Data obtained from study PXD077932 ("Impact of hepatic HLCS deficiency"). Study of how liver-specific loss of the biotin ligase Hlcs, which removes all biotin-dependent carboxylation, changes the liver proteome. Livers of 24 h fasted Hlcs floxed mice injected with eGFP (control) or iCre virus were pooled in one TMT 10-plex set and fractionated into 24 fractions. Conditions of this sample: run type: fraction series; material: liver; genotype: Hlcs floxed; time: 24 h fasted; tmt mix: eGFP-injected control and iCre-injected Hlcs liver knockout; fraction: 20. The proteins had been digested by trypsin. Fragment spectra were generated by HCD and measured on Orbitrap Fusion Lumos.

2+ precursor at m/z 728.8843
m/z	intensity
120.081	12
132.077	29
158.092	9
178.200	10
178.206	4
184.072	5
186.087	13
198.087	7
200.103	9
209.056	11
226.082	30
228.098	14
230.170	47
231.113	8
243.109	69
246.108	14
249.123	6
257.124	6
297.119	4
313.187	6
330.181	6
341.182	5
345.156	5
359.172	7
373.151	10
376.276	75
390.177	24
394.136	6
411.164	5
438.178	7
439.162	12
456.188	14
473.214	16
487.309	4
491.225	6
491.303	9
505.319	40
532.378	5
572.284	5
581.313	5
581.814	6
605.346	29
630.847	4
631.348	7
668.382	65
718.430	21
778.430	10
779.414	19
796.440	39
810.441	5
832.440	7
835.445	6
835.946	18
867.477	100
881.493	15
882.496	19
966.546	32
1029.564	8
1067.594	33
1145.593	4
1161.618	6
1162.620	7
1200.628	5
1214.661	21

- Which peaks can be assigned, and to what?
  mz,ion
120.081,imm F
200.103,internal AQ
226.082,b2-17
230.170,tag ion
231.113,internal FT-18
243.109,b2
249.123,internal FT
373.151,b3-17
376.276,y1
390.177,b3
473.214,b4-18
487.309,y2-18
491.225,b4
505.319,y2
572.284,b5-18
668.382,y3
778.430,y4-18
779.414,y4-17
796.440,y4
867.477,y5
966.546,y6
1067.594,y7
1214.661,y8

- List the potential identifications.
  NQFTVAQYEK[TMT6plex] (0.99)

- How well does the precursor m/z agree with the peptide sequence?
  The mass error is -1.4 ppm, as the calculated m/z is 728.8853.

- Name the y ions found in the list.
  y1, y2, y3, y4, y5, y6, y7 and y8.

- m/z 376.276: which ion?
  Ion: y1. m/z: 376.276. Corresponds to the last residue (K), charge 1+.

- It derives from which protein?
  Sulfotransferase 1 family member D1 (Sult1d1, Q3UZZ6), residues 266 to 275.